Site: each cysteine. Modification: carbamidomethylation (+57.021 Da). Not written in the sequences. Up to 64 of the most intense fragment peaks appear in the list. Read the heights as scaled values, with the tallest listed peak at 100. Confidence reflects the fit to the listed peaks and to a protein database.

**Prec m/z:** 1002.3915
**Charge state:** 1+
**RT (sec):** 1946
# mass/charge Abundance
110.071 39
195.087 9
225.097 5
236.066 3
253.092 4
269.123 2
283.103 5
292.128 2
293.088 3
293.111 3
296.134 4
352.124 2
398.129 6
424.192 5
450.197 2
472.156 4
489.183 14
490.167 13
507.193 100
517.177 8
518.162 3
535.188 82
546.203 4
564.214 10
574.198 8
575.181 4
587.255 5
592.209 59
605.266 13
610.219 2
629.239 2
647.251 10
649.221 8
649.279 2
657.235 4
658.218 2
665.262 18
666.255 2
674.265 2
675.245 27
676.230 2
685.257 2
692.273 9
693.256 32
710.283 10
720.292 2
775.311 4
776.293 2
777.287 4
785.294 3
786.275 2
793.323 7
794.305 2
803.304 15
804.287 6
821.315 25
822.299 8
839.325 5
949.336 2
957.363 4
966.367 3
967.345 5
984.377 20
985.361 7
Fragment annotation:
| m/z | ion |
|---|---|
| 507.193 | a5 |
| 535.188 | b5 |
| 592.209 | b6 |
| 110.071 | immonium H |
| 693.256 | b7 |
| 675.245 | b7-H2O |
| 821.315 | b8 |
| 984.377 | precursor-H2O |
| 665.262 | a7 |
| 803.304 | b8-H2O |
| 605.266 | y5 |
| 564.214 | a6 |
| 195.087 | internal HG |
| 517.177 | b5-H2O |
| 574.198 | b6-H2O |
| 985.361 | precursor-NH3 |
| 793.323 | a8 |
| 804.287 | b8-NH3 |
| 398.129 | b4 |
| 283.103 | b3 |
| 424.192 | internal HGTQ |
| 587.255 | y5-H2O |
| 225.097 | internal DH-CO |
| 296.134 | internal HGT |
| 253.092 | internal DH |
| 575.181 | b6-NH3 |
| 518.162 | b5-NH3 |
| 292.128 | y2-H2O |
| 450.197 | y4-H2O |
| 676.230 | b7-NH3 |
| 720.292 | y6 |
Assignment: [Gln->pyro-Glu]-QGNDHGTQY (confidence 0.99)
PTMs: cyclisation to pyroglutamate on the N-terminus
Chemical formula: C41H55N13O17
Protein match: Mitochondrial peptide methionine sulfoxide reductase (MSRA, Q9UJ68)
Location: 149-157

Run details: Recorded for this sample: organism: Homo sapiens infected with Mycobacterium bovis BCG; strain: THP-1; material: macrophage-like cells (PMA-differentiated); treatment: infection with BCG-GFP; extract: HLA class I-bound peptides (W6/32 immunoprecipitation); fraction: pooled odd HPLC fractions. Sample preparation did not include digestion with a protease. Which instrument? Orbitrap Fusion Lumos.